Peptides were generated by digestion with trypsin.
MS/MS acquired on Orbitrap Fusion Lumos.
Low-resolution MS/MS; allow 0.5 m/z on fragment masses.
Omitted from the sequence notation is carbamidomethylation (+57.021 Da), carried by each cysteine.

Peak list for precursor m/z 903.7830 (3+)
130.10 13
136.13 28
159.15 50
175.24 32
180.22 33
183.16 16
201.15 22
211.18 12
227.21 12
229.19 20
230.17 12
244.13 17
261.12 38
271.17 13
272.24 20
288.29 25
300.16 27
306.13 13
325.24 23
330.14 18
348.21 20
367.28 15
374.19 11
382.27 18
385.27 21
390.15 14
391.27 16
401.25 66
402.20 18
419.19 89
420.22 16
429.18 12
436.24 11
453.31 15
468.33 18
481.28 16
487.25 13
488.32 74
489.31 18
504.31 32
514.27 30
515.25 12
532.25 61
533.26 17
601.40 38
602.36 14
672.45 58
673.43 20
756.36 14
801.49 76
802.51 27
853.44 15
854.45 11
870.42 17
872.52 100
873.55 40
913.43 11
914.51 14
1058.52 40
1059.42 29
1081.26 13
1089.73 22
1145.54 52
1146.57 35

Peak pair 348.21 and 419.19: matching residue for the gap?
Gap: 70.98 | Match: alanine (A) | Residue mass: 71.04

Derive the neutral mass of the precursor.
2708.327 Da, where the mass equals 3 times (m/z − 1.00728).

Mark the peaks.
y1 at 175.24 | y2 at 288.29 | y3 at 401.25 | y4 at 488.32 | y5 at 601.40 | y6 at 672.45 | y7 at 801.49 | y8 at 872.52 | y9 at 1058.52 | y10 at 1145.54 | y19^2+ at 1089.73 | b2 at 261.12 | b3 at 348.21 | b4 at 419.19 | b5 at 532.25 | b9 at 913.43 | y2-NH3 at 271.17 | b3-H2O at 330.14 | b5-H2O at 514.27 | a5 at 504.31 | Imm-Y at 136.13 | Imm-W at 159.15 | y3 isotope at 402.20 | b4 isotope at 420.22 | y4 isotope at 489.31 | b5-H2O isotope at 515.25 | b5 isotope at 533.26 | y5 isotope at 602.36 | y6 isotope at 673.43 | y7 isotope at 802.51 | y8 isotope at 873.55 | y9 isotope at 1059.42 | y10 isotope at 1146.57

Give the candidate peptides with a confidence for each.
LM[Oxidation]SAIPLNGVCDNYSWAEAISLLR (99%)

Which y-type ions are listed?
y1, y2, y3, y4, y5, y6, y7, y8, y9, y10 and y19.

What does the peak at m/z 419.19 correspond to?
For m/z 419.19, the assignment is b4: the first 4 residues (LMSA), charge 1+.

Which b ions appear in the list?
b2, b3, b4, b5 and b9.